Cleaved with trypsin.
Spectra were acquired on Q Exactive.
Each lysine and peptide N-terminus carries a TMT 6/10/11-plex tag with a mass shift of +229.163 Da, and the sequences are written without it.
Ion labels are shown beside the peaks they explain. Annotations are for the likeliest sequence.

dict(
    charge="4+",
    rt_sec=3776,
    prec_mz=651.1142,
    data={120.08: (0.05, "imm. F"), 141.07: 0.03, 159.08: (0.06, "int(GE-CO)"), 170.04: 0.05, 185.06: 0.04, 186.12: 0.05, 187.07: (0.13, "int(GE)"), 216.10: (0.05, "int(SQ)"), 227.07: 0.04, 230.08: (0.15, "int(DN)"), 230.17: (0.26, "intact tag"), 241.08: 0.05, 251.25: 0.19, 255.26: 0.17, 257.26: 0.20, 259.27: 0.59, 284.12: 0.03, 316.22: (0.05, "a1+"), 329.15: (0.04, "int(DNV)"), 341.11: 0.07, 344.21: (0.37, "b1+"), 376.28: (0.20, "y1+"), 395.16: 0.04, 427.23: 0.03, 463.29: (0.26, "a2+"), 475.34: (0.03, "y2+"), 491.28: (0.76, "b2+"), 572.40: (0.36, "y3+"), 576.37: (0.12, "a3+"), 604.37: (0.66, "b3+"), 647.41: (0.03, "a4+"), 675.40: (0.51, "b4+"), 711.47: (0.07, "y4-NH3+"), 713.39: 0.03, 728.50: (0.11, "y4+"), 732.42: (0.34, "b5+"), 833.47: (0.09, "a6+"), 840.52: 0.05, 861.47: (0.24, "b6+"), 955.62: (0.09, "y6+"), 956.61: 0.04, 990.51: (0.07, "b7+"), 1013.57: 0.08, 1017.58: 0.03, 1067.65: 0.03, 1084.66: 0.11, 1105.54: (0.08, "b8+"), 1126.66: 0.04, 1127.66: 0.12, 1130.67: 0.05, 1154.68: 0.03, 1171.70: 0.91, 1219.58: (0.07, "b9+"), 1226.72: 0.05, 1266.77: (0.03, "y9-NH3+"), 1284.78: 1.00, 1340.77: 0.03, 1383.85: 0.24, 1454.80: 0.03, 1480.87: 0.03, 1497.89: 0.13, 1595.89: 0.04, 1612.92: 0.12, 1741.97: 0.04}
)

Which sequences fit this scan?
NFLAGEEDNVISQVQRPVK (firm)

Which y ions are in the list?
y1, y2, y3, y4 and y6.

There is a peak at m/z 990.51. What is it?
m/z 990.51 is assigned as b7+, that is, the first 7 residues (NFLAGEE), charge 1+.

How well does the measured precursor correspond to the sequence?
-2.0 ppm, based on a calculated m/z of 651.1155.